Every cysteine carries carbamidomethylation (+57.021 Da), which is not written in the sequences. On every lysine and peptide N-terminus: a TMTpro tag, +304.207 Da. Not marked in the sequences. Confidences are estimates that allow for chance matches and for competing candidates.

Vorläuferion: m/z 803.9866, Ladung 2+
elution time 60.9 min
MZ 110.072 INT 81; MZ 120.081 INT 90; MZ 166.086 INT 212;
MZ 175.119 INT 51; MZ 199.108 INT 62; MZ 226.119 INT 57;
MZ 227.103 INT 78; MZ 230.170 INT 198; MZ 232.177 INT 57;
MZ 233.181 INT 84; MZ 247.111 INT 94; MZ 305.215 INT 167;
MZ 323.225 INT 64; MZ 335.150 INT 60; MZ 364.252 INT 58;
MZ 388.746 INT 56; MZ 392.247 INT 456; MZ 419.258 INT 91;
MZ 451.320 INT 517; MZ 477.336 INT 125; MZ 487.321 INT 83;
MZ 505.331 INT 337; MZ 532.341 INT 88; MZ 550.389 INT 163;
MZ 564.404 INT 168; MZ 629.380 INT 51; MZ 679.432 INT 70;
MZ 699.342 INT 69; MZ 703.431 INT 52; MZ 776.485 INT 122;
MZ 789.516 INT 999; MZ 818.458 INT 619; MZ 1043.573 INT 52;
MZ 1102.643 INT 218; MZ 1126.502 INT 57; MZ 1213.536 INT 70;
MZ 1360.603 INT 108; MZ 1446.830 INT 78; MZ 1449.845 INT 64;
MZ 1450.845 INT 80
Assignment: SLPTDPQLK - 0.99
PTMs: only the fixed ones | Elemental formula: C60[13C]14H125N13[15N]4O21 | Calculated monoisotopic mass: 1605.9587 Da | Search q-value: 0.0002 | From protein: GRAM domain-containing protein 4 (GRAMD4, Q6IC98) | Stretches of unproven order: P3-T4, P6-Q7
Fragment ions:
  451.320 y1 +K
  564.404 y2 +L
  789.516 y4 +PQ
  1102.643 y7 +PTD
  392.247 b1 +S
  505.331 b2 +L
  703.431 b4 +PT
  818.458 b5 +D
  1043.573 b7 +PQ
  487.321 b2-H2O
  364.252 a1
  477.336 a2
  199.108 internal PT
  226.119 internal PQ
  305.215 tag ion

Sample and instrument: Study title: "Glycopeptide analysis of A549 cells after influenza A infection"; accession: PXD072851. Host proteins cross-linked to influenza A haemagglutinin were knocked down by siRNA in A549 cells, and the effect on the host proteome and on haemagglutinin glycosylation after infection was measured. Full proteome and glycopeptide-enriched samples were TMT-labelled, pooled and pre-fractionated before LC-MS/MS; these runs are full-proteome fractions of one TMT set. Conditions of this sample: organism: Homo sapiens; influenza A virus; strain: A549; material: cells; fraction: F14. The peptides come from proteins digested with trypsin. Fragmentation: HCD.